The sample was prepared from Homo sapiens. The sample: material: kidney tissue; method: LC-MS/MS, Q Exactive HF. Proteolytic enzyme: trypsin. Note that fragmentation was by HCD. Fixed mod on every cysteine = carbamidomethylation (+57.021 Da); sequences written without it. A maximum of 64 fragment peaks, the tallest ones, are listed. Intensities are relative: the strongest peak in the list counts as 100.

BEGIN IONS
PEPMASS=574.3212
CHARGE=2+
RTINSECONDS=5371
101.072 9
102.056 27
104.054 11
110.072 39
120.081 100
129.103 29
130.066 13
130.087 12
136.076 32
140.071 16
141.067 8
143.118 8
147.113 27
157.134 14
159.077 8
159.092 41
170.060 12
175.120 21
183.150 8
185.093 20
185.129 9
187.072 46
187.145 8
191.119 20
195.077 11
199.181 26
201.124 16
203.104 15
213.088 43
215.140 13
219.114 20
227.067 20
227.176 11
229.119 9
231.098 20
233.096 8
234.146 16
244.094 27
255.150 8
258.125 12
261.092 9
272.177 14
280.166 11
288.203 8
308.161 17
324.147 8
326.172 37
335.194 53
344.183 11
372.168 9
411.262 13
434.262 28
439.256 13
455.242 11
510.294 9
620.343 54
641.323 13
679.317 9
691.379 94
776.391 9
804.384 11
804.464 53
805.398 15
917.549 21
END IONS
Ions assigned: a1 102.056 | y1-18 129.103 | y1-17 130.087 | y1 147.113 | LA-28 internal 157.134 | imm. W 159.092 | LA internal 185.129 | TL-28 internal 187.145 | LL-28 internal 199.181 | VT internal 201.124 | a2 203.104 | b2-18 213.088 | TL internal 215.140 | LL internal 227.176 | b2 231.098 | y2 234.146 | AW internal 258.125 | b3-18 326.172 | y3 335.194 | b3 344.183 | y4 434.262 | b4-18 439.256 | b5-18 510.294 | y5 620.343 | y6 691.379 | y7 804.464 | y8 917.549
Putative peptide: ETLLAWVTSK (near certain)
Formula: C53H86N12O16 | Theoretical neutral mass: 1146.6285 Da | Error: -0.5 ppm | Share of listed intensity explained: 53% | From protein: Vacuolar fusion protein MON1 homolog B (MON1B, Q7L1V2) | Residues: 476-485 | Precursor neutral mass: 1146.628 Da | Residues the ladder does not order: E1-T2